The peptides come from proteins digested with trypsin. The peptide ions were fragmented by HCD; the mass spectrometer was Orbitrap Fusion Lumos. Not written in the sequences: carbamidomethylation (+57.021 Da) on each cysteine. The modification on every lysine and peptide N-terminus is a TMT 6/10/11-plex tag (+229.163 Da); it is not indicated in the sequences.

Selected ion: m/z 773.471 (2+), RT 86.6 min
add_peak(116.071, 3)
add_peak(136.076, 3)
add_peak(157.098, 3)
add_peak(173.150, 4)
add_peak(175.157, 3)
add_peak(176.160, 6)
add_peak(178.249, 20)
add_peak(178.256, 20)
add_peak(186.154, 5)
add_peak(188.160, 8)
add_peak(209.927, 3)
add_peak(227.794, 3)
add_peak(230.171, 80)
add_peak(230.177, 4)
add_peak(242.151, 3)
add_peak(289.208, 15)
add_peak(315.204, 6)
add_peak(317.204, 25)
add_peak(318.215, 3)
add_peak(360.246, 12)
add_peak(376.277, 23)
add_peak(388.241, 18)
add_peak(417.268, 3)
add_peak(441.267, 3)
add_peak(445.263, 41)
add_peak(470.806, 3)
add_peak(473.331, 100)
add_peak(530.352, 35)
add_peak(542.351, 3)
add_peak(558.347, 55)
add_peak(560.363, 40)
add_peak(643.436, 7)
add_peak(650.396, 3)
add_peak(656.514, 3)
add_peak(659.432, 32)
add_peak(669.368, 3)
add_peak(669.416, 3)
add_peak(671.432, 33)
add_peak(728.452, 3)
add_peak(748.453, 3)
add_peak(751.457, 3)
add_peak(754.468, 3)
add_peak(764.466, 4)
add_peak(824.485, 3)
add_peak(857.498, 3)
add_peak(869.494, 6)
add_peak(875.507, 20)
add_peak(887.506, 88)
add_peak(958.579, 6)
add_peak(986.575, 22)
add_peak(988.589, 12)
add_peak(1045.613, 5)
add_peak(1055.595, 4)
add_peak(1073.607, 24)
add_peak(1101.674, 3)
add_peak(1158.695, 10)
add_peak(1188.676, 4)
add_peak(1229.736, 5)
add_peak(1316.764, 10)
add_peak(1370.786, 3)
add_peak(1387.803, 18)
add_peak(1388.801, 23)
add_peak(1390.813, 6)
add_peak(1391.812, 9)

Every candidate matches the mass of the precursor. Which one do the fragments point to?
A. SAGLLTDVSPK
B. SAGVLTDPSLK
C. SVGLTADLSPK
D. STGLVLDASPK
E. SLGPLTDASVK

A = SAGLLTDVSPK. Matches (b and y ions) = 17 for A, 7 for B, 7 for C, 8 for D and 4 for E.

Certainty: 0.99
Interpreted peaks: 376.277 = y1; 473.331 = y2; 560.363 = y3; 659.432 = y4; 875.507 = y6; 988.589 = y7; 1101.674 = y8; 1158.695 = y9; 1229.736 = y10; 317.204 = b1; 388.241 = b2; 445.263 = b3; 558.347 = b4; 671.432 = b5; 887.506 = b7; 986.575 = b8; 1073.607 = b9; 542.351 = y3-18; 857.498 = y6-18; 754.468 = b6-18; 869.494 = b7-18; 1055.595 = b9-18; 289.208 = a1; 360.246 = a2; 417.268 = a3; 530.352 = a4; 643.436 = a5; 958.579 = a8; 1045.613 = a9; 764.466 = parent-18^2; 242.151 = internal-AGL; 230.171 = tag ion